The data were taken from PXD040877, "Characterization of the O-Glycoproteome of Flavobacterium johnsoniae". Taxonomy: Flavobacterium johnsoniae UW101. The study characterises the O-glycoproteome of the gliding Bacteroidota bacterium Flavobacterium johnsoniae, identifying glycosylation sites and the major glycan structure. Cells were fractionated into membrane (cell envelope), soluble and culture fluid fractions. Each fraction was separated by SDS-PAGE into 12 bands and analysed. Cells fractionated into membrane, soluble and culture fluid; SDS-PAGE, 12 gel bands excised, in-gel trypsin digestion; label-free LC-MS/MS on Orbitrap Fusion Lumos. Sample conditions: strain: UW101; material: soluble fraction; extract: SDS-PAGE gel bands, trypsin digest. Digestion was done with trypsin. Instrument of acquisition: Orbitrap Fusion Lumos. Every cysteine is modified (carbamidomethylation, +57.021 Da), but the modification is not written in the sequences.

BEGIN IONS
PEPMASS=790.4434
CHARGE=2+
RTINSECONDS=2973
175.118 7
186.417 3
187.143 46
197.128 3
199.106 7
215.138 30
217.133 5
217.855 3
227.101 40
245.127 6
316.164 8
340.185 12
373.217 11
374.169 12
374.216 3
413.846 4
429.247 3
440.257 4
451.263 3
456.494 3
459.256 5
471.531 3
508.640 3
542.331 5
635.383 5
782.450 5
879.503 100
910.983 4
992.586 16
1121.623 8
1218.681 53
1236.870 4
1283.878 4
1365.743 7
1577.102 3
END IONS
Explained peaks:
- y1, 175.118
- a2, 187.143
- b2-18, 197.128
- internal-PE-28, 199.106
- b2, 215.138
- internal-FP-28, 217.133
- internal-PE, 227.101
- internal-FP, 245.127
- internal-PFA, 316.164
- internal-PEI, 340.185
- internal-FPE, 374.169
- internal-IPFA, 429.247
- y7^2, 440.257
- y3, 451.263
- b4, 459.256
- internal-PFALL, 542.331
- y5, 635.383
- y6, 782.450
- y7, 879.503
- y8, 992.586
- y9, 1121.623
- y10, 1218.681
- y11, 1365.743
Likeliest peptide: TIFPEIPFALLYR
Posterior probability: 0.99
Elemental formula: C79H118N16O18
Calculated mass: 1578.8810 Da
Mass error: -5.5 ppm
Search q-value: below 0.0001
Measured neutral mass: 1578.872 Da